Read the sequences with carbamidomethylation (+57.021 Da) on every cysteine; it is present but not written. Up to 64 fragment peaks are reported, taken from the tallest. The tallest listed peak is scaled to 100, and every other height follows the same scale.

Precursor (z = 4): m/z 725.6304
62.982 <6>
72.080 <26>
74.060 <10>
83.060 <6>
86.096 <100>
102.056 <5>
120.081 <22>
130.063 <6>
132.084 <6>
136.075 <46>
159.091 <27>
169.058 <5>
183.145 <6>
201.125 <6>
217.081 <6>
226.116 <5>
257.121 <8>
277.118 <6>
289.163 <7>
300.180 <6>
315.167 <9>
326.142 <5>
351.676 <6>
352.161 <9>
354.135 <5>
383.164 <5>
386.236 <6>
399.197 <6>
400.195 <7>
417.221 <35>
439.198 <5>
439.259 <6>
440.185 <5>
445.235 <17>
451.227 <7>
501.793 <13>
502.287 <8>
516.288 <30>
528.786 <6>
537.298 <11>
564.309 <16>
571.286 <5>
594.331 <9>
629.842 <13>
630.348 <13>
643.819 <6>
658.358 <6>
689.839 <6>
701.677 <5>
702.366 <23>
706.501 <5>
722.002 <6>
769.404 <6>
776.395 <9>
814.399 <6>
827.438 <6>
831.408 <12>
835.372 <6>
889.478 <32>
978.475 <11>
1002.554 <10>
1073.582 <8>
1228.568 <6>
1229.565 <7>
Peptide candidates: {"DVHVLPDILANAGGVTVSYFEWVQNR": "99%"}
Elemental formula: C132H199N35O39
Share of listed intensity explained: 80%
Bond coverage: 18 of 25
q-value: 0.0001
Protein: Glutamate dehydrogenase (gdhA1, I3R4R5)
Measured neutral mass: 2898.492 Da
Order not fixed by the main ion series: D1-H3, P6-D7, G14-V17, N25-R26
What each peak is: 86.096 = immonium L/I, 136.075 = immonium Y, 417.221 = y3+, 889.478 = b8+, 516.288 = y4+, 159.091 = immonium W, 72.080 = immonium V, 702.366 = y5+, 120.081 = immonium F, 445.235 = b8++, 564.309 = b5+, 630.348 = b12++ isotope, 629.842 = b12++, 501.793 = b9++, 831.408 = y6+, 537.298 = b10++, 978.475 = y7+, 74.060 = immonium T, 1002.554 = b9+, 776.395 = b7+, 315.167 = internal GGVT, 352.161 = b3+, 594.331 = b11++, 257.121 = internal ANA, 1073.582 = b10+, 1229.565 = y9+ isotope, 451.227 = b4+, 289.163 = y2+, 400.195 = y3-NH3+, 827.438 = b17-H2O++, 1228.568 = y9+, 201.125 = internal VT, 658.358 = b13++, 814.399 = y6-NH3+, 277.118 = internal FE, 571.286 = y8++, 102.056 = immonium E, 226.116 = b4++

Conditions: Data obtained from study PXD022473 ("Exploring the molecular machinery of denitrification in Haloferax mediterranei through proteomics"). The sample derives from Haloferax mediterranei ATCC 33500. The sample: strain: R-4 (ATCC 33500); material: membrane fraction (detergent micelles); genotype: wild type; treatment: anaerobic with 50 mM nitrate (denitrifying); time: 6 days anaerobic incubation; medium: 20% salt water with 0.5% yeast extract; extract: Triton X-100 solubilised membrane proteins; method: reversed-phase peptide LC, positive ESI QTOF, Auto MS/MS. The digest was prepared with trypsin. Peptides were fragmented with CID.